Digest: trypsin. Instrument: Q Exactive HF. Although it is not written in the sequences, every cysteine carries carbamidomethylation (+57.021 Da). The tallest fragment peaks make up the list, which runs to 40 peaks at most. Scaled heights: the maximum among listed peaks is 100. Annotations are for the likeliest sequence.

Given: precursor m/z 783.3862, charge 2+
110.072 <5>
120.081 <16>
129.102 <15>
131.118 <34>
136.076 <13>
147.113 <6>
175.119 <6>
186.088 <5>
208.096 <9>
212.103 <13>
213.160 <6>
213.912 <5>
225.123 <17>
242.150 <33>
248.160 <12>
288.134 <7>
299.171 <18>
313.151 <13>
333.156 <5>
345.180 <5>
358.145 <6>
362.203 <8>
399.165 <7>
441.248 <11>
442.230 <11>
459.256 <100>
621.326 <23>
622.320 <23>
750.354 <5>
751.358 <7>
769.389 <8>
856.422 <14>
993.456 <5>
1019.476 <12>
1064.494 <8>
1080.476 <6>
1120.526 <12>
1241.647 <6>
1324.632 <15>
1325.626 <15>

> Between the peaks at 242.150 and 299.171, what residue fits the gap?
With a residue mass of 57.021, glycine (G) matches the gap of 57.021.

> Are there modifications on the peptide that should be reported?
No, none to report.

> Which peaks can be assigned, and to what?
147.113 is y1, 248.160 is y2, 362.203 is y3, 459.256 is y4, 622.320 is y5, 769.389 is y6, 856.422 is y7, 1019.476 is y8, 1120.526 is y9, 1324.632 is y11, 242.150 is b2, 299.171 is b3, 129.102 is y1-H2O, 345.180 is y3-NH3, 441.248 is y4-H2O, 442.230 is y4-NH3, 225.123 is b2-NH3, 186.088 is int. QG, 212.103 is int. PN, 313.151 is int. PNT, 333.156 is int. QGF, 120.081 is imm(F), 136.076 is imm(Y), 1325.626 is y11 iso1

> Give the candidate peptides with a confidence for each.
* LQGFTYSFYPNTK: firm, 99%